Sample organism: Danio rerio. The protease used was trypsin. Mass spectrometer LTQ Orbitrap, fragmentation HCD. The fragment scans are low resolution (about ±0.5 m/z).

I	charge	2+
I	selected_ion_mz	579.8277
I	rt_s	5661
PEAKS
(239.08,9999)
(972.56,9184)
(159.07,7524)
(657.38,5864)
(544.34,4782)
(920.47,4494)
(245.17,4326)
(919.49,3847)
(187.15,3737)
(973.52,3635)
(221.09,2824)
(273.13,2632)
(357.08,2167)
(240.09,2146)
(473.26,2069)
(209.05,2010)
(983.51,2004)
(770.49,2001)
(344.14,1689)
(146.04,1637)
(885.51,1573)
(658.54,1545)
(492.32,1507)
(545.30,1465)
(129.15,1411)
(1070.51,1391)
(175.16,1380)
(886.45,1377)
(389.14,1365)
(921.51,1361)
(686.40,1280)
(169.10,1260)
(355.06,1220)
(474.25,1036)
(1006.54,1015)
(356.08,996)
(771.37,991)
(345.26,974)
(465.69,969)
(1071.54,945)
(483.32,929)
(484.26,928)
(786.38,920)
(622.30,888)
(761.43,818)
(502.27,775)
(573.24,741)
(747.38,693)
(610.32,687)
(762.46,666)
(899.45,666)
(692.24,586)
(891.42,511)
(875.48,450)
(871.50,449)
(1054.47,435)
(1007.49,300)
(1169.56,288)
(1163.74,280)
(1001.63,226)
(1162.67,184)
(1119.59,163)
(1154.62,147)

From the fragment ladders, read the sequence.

The neutral mass is 1157.641 Da for the 2+ precursor at m/z 579.8277.

y series (read from the C-terminus; start 19.018, water plus a proton):
y1 175.16: +156.14 = R
y3 345.26: +170.10 = possibly A + V, or G + L/I (order not shown)
y4 473.26: +128.00 = K/Q
y5 544.34: +71.08 = A
y6 657.38: +113.04 = L/I
y7 770.49: +113.11 = L/I
y8 885.51: +115.02 = D
y9 972.56: +87.05 = S
Subtracting the last y ion from MH+: 186.09 = possibly W, or A + D, or E + G, or S + V (order not shown)

b-ion series, N-terminus onward, starting at 1.007 (a proton):
b(n) 187.15: +186.14 = possibly W, or A + D, or E + G, or S + V (order not shown)
b(n) 389.14: +201.99 = possibly A + M, or D + S, or T + T (order not shown)
b(n) 502.27: +113.13 = L/I
b(n) 686.40: +184.13 = possibly A + L/I, or P + S (order not shown)

That gives {186.14}SDLLA(K/Q){170.10}R; these steps do not settle the rest. L = Leu or Ile.

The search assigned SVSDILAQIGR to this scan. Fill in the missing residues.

SV accounts for the 186.14 gap (calc. 186.100).
IG accounts for the 170.10 gap (calc. 170.106).
Total: 1157.640 Da calculated, 1157.641 Da from the precursor.

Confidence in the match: 0.99
Interpreted peaks:
mz,ion
972.56,y(9)
159.07,a(2)
657.38,y(6)
544.34,y(5)
187.15,b(2)
973.52,y(9)+i
273.13,y(5)^2
473.26,y(4)
770.49,y(7)
885.51,y(8)
658.54,y(6)+i
545.30,y(5)+i
175.16,y(1)
389.14,b(4)
686.40,b(7)
169.10,b(2)-18
771.37,y(7)+i
345.26,y(3)
502.27,b(5)
899.45,a(9)
1054.47,y(10)-17